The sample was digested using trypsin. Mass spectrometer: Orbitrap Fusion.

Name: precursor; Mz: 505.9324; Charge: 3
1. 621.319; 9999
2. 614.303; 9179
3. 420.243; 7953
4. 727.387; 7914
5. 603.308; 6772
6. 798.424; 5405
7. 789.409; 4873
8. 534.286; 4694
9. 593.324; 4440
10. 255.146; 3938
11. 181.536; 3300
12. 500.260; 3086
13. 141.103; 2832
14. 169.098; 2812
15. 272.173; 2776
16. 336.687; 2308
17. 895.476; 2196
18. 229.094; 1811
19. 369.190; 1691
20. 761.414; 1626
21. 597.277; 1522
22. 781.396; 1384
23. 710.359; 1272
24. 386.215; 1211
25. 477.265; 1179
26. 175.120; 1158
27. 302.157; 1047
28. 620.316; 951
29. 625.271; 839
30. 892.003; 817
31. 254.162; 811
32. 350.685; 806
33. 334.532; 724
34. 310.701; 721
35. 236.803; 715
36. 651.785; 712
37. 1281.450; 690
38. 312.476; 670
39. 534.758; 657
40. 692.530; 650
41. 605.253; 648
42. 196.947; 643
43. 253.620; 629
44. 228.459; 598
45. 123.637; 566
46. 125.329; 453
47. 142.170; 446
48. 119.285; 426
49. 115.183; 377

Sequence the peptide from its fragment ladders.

The precursor has m/z 505.9324 and charge 3+, which gives a neutral mass of 1514.775 Da.

The y series goes from the C-terminus, and its starting value is water plus a proton (19.018):
y1 175.120: +156.102 = R
y2 272.173: +97.053 = P
y3 386.215: +114.042 = N
y4 500.260: +114.045 = N
y5 614.303: +114.043 = N
y6 727.387: +113.084 = L/I
y7 798.424: +71.037 = A
y8 895.476: +97.052 = P
Last y ion to whole peptide (MH+): 620.31 = a stretch that the mass alone does not identify

Stepping through the b ions from the N-terminus, beginning from a proton (1.007):
b1 420.243: +419.236 = possibly D, after taking off the terminal +304.21
b2 477.265: +57.022 = G
b3 534.286: +57.021 = G
b4 621.319: +87.033 = S
b6 789.409: +168.090 = a mass that would fit A + P

Result: [419.236]GGSPALNNNPR, incomplete where a mass is shown. I and L are not distinguished.

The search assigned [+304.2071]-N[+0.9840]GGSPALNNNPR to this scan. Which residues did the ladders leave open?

The gap of 419.236 is [+304.2071]-N[+0.9840], calculated 419.234.
The peptide's calculated mass is 1514.776 Da.

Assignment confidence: 0.99
Peak assignments:
ion	m/z
b4	621.319
y5	614.303
b1	420.243
y6	727.387
b4-H2O	603.308
y7	798.424
b6	789.409
b3	534.286
a4	593.324
y2-NH3	255.146
y4	500.260
internal PA-CO	141.103
internal PA	169.098
y2	272.173
y8	895.476
internal NN	229.094
y3-NH3	369.190
a6	761.414
y5-NH3	597.277
y7-NH3	781.396
y6-NH3	710.359
y3	386.215
b2	477.265
y1	175.120
y2-H2O	254.162